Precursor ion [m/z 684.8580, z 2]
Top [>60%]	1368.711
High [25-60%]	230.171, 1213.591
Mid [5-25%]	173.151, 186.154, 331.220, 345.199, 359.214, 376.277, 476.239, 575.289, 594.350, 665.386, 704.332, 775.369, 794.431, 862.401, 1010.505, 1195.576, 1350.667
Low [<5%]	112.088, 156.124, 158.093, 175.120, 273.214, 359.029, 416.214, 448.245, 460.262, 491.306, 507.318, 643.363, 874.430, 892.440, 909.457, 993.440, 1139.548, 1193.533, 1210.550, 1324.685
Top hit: [TMT6plex]-ETDEASMK[TMT6plex] (99%)
Mods: a TMT 6/10/11-plex tag on the N-terminus and a TMT 6/10/11-plex tag on K8
Mass error: +0.5 ppm
Bond coverage: 7 of 7
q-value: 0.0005
Source protein: Chaperone protein ClpB (clpB1, Q0K9H5)
Protein positions: 431-438
Measured neutral mass: 1367.701 Da
Order not fixed by the main ion series: none
Identified fragments:
- intact tag, 230.17
- a1, 331.22
- b1, 359.21
- y1, 376.28
- b2, 460.26
- y2, 507.32
- b3, 575.29
- y3, 594.35
- y4, 665.39
- b4, 704.33
- b5, 775.37
- y5, 794.43
- b6, 862.40
- y6, 909.46
- b7, 993.44
- y7, 1010.51
- precursor, 1368.71

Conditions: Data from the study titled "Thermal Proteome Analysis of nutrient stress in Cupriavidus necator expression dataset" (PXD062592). Biological source: Cupriavidus necator H16. Digested with trypsin. These spectra were measured on Q Exactive. Charge deconvolution was applied to those fragments whose charge was readable.